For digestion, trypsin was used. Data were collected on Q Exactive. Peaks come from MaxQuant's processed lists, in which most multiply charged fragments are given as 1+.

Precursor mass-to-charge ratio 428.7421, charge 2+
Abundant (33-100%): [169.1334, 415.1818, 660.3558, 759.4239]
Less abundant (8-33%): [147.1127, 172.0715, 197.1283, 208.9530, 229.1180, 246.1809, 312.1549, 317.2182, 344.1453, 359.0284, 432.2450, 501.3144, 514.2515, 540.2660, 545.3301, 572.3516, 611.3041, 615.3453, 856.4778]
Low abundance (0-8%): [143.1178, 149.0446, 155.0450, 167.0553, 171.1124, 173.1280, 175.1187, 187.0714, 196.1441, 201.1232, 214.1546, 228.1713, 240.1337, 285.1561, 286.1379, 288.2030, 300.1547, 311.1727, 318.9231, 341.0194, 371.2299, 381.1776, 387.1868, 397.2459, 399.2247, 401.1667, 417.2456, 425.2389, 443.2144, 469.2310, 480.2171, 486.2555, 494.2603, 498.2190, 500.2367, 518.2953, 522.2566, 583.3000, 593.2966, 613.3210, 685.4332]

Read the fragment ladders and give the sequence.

With m/z 428.7421 and charge 2+, the precursor has a neutral mass of 855.470 Da.

From the C-terminus, the y series, with water plus one proton (19.018) as its origin:
y1 147.1127: +128.0949 = K
y2 246.1809: +99.0682 = V
y3 317.2182: +71.0373 = A
y4 432.2450: +115.0268 = D
y5 545.3301: +113.0851 = L/I
y6 660.3558: +115.0257 = D
y7 759.4239: +99.0681 = V
Last y -> MH+ (whole peptide): 97.05 = P

b series, read from the N-terminus, starting from a proton (1.007):
b2 197.1283: +196.1210 = possibly P + V
b3 312.1549: +115.0266 = D
b4 425.2389: +113.0840 = L/I
b5 540.2660: +115.0271 = D
b6 611.3041: +71.0381 = A
Difference between MH+ less water and the last b ion: 227.16 = possibly K + V

Peptide match PVDLDAVK; calc. mass 855.470 Da. Note that the steps do not separate L from I.

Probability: 0.99
Peak annotations: a2 at 169.1334; y6 at 660.3558; y7 at 759.4239; internal DLDA at 415.1818; y1 at 147.1127; b2 at 197.1283; precursor at 856.4778; internal DLD at 344.1453; b3 at 312.1549; y3 at 317.2182; y5 at 545.3301; y2 at 246.1809; b5 at 540.2660; b6 at 611.3041; y4 at 432.2450; internal DL at 229.1180; internal DL-CO at 201.1232; internal LDA at 300.1547; internal DAV at 286.1379; internal AV-CO at 143.1178; b4 at 425.2389; b5-H2O at 522.2566; a4 at 397.2459; internal VDLD at 443.2144; internal LDAV at 399.2247; internal AV at 171.1124; b6-H2O at 593.2966; internal DA at 187.0714; y2-H2O at 228.1713